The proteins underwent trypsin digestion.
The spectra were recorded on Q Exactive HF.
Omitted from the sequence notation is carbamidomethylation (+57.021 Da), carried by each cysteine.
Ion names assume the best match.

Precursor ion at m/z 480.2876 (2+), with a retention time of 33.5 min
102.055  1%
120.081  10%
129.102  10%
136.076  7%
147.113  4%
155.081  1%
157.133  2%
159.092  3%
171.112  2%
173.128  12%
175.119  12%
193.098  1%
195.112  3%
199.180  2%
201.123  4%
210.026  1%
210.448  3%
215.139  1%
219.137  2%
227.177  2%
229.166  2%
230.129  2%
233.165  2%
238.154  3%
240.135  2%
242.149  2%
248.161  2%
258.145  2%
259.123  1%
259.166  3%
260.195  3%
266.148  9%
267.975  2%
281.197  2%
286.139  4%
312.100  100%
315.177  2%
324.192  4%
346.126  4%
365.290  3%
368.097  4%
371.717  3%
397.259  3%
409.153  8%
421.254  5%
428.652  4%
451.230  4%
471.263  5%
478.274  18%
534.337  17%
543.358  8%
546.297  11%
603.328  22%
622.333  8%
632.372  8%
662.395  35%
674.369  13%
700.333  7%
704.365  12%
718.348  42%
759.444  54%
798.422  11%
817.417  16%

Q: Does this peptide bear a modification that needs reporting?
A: No modification to report.

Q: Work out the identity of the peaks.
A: y1+ +R at 175.119, y3+ +FV at 421.254, y4+ +I at 534.337, y5+ +Q at 662.395, y6+ +P at 759.444, b2+ +TV at 201.123, y6-NH3++ at 371.717, a2+ at 173.128, Imm-F at 120.081

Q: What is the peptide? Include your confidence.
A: TVPQIFVR 98%

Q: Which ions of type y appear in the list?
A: y1, y3, y4, y5 and y6.

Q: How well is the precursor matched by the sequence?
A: Error in ppm: +0.7 (calculated m/z 480.2873).